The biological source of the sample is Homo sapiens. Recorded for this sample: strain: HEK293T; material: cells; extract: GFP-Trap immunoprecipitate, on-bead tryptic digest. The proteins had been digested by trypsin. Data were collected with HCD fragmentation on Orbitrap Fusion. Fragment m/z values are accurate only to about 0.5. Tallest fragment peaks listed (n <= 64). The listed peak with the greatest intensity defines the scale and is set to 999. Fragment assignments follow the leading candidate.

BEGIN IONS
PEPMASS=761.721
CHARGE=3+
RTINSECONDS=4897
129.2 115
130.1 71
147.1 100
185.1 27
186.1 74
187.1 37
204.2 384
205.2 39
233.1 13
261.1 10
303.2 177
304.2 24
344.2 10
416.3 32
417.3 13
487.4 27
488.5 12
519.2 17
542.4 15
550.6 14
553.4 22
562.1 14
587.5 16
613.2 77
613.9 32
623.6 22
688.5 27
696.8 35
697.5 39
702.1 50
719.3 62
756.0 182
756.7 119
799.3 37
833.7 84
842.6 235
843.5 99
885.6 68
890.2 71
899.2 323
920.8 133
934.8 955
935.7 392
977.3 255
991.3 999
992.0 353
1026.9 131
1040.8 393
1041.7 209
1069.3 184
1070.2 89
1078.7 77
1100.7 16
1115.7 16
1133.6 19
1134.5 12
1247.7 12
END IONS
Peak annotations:
- b17++, 991.3
- b16++, 934.8
- b18++, 1040.8
- y2+, 204.2
- b15++, 899.2
- b14++, 842.6
- b19++, 1069.3
- prec-H2O+++, 756.0
- y3+, 303.2
- y1-H2O+, 129.2
- y1+, 147.1
- b14-H2O++, 833.7
- y16+++, 613.2
- y2-H2O+, 186.1
- b15-H2O++, 890.2
- y13++, 702.1
- b13++, 799.3
- b11++, 696.8
- y4+, 416.3
- y5+, 487.4
- y5+ iso1, 488.5
- b2+, 261.1
Proposed sequence: EMADRYDRLLETCSIALVGK, probability 0.99
Modifications: none
Theoretical neutral mass: 2282.1399 Da
Protein's organism: Homo sapiens
Neutral mass: 2282.141 Da